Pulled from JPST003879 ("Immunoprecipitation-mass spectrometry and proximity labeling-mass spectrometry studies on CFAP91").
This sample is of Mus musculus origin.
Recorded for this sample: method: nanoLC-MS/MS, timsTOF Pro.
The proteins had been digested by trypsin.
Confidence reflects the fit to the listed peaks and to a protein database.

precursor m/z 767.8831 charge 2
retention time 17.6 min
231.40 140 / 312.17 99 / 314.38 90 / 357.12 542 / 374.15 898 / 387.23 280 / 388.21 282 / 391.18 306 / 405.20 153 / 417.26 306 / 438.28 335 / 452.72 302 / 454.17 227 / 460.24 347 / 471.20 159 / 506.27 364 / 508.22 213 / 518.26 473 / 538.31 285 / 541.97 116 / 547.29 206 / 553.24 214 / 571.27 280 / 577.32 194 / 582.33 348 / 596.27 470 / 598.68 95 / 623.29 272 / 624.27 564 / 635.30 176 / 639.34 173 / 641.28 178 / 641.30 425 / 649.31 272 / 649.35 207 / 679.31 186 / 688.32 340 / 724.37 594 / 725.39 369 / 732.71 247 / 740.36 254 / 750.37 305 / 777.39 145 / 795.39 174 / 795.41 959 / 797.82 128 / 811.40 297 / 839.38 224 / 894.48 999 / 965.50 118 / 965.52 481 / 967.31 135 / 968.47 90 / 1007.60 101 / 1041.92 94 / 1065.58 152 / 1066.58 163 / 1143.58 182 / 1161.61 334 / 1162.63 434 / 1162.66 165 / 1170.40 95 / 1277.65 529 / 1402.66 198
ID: [Carbamidomethyl]-SNDPVAVAFADMLK (very low, 15%); or SND[Carbamidomethyl]PVAVAFADMLK (very low, 10%)
These differ only in where the modification sits.
Fragment ions under the best match: 506.27 [y4], 553.24 [b5-NH3], 623.29 [b6-H2O], 624.27 [b6-NH3], 641.28 [b6], 724.37 [y6], 740.36 [b7], 777.39 [y7-H2O], 795.41 [y7], 811.40 [b8], 894.48 [y8], 965.52 [y9]